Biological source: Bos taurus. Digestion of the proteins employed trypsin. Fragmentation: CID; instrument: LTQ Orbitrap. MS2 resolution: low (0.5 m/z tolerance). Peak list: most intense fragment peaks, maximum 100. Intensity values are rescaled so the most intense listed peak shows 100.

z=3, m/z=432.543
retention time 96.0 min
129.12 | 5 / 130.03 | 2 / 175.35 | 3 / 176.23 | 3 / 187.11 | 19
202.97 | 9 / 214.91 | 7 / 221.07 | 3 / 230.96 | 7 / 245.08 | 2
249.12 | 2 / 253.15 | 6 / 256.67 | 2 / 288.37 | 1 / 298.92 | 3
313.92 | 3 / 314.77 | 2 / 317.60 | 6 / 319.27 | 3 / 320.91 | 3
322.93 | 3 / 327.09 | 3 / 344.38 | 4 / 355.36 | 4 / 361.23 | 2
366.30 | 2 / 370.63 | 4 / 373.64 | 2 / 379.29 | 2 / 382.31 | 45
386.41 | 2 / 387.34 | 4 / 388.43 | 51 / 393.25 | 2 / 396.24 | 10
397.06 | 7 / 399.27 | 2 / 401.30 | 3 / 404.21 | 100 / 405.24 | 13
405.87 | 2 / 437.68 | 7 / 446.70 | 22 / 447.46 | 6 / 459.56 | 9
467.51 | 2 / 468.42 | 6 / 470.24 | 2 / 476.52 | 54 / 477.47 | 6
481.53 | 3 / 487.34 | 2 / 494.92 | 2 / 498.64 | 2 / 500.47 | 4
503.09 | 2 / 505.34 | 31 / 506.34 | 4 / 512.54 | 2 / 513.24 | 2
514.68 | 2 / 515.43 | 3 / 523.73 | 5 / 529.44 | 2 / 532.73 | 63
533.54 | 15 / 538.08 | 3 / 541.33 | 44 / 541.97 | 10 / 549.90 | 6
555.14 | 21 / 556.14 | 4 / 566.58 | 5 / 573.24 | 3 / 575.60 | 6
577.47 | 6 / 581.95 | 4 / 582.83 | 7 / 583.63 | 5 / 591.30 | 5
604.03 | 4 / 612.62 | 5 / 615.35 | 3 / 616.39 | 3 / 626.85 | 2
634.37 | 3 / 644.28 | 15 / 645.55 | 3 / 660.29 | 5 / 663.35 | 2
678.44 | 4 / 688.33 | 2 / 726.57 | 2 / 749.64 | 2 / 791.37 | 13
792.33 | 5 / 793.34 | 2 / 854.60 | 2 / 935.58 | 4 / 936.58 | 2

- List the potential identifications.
  DVKWDFTPC(cam)K
ID confidence: good, 90%
Also possible: KQFQQMENSR (speculative, 5%)

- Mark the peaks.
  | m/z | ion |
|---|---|
| 404.21 | y3 |
| 202.97 | y3 2+ |
| 505.34 | y4 |
| 541.33 | y8 2+ |
| 644.28 | b5 |
| 791.37 | b6 |
| 396.24 | b6 2+ |
| 446.70 | b7 2+ |
| 129.12 | y1-H2O |
| 187.11 | a2 |
| 405.24 | y3 isotope |
| 506.34 | y4 isotope |
| 792.33 | b6 isotope |